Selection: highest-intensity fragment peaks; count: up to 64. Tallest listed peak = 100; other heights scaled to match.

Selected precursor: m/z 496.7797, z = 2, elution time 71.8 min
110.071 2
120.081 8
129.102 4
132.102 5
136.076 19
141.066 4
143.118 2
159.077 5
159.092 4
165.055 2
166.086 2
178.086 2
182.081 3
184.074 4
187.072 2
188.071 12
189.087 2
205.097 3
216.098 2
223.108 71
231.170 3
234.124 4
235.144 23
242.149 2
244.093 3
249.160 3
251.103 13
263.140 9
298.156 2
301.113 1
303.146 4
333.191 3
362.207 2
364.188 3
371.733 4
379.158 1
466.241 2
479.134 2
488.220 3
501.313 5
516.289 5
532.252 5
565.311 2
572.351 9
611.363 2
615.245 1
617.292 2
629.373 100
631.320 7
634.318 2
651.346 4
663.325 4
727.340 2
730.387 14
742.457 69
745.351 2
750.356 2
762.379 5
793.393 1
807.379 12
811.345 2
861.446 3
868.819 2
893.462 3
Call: SYIGANVRL (fairly confident, 95%)
Modifications: none
Protein match: Vacuolar protein sorting-associated protein 26A (VPS26A, O75436)
Position in protein: 120-128
Neutral mass: 991.545 Da
Order not fixed by the main ion series: S1-Y2, N6-R8
Peak labels:
629.373: y6
223.108: a2
742.457: y7
136.076: Imm-Y
251.103: b2
572.351: y5
132.102: y1
501.313: y4
371.733: y7++
364.188: b3
242.149: internal-IGA
Likely interfering peptide: VYVVGTAHF, charge 2, m/z 496.76; its peaks: y1 166.086, b2 263.140, y2 303.146, b3 362.207, y5 532.252, y6 631.320, y7 730.387

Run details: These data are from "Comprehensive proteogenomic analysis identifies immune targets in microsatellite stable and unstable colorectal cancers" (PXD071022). The sample was prepared from Homo sapiens. Conditions of this sample: material: primary tumor tissue (sigmoid colon); clinical group: colon adenocarcinoma; extract: HLA class I peptides (W6/32 immunoprecipitation). Undigested sample; no protease applied. Data acquired on Orbitrap Ascend.